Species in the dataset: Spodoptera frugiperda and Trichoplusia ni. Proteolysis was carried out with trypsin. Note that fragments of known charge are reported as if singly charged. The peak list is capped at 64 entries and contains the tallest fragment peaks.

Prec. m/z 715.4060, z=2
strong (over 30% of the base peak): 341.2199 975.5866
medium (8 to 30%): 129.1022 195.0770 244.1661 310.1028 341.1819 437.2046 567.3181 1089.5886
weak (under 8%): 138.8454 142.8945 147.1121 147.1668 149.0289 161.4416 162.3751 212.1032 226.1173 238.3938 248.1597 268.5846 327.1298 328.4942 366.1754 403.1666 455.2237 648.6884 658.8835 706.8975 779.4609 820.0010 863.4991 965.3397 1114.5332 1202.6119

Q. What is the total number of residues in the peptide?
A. Length: 13 residues.

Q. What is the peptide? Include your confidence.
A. NPDKPVVIPEPPK, probability 0.99

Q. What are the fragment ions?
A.
mz,ion
129.1022,y1-18
147.1121,y1
195.0770,b2-17
212.1032,b2
244.1661,y2
310.1028,b3-17
327.1298,b3
341.1819,int PDK
341.2199,y3
455.2237,b4
567.3181,y5
706.8975,parent-17(2+)
779.4609,y7
863.4991,b8
975.5866,y9
1089.5886,b10

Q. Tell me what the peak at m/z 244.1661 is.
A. m/z 244.1661 is due to y2, that is, the last 2 residues (PK), charge 1+.

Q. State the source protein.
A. PRKR-interacting protein 1 homolog (LOC118269471, A0A9R0D528, Spodoptera frugiperda), residues 32 to 44; number of other genes with the same peptide: 2.